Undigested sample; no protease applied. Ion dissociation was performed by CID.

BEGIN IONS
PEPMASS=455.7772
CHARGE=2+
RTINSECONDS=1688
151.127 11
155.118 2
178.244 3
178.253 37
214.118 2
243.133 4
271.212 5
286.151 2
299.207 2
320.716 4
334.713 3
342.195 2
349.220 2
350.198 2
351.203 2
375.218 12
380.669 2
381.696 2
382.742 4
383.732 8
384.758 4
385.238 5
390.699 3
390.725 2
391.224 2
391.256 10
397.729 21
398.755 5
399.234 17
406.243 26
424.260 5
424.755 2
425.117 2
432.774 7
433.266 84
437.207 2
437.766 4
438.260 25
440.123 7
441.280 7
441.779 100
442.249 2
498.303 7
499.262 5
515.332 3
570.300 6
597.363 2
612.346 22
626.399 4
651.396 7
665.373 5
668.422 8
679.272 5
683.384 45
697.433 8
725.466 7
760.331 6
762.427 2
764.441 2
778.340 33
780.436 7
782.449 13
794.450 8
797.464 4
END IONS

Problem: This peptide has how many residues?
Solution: A total of 9 residues.

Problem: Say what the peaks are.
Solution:
y3 299.207
b7 2+ 342.195
b8 2+ 390.725
y8 2+ 399.234
b5 499.262
b6 612.346
b7-H2O 665.373
b7 683.384
b8-H2O 762.427
b8 780.436
y8 797.464

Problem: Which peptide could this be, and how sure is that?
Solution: LRGDGLAPL-(amid) 99%

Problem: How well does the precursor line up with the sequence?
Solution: The calculated value is m/z 455.7771, and the resulting error is +0.3 ppm.

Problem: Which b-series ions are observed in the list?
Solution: b5, b6, b7 and b8.

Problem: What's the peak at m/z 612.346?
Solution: The peak at m/z 612.346 comes from b6, that is, the first 6 residues (LRGDGL), charge 1+.

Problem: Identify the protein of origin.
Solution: Cathepsin Z (CTSZ, Q9UBR2), residues 37 to 45.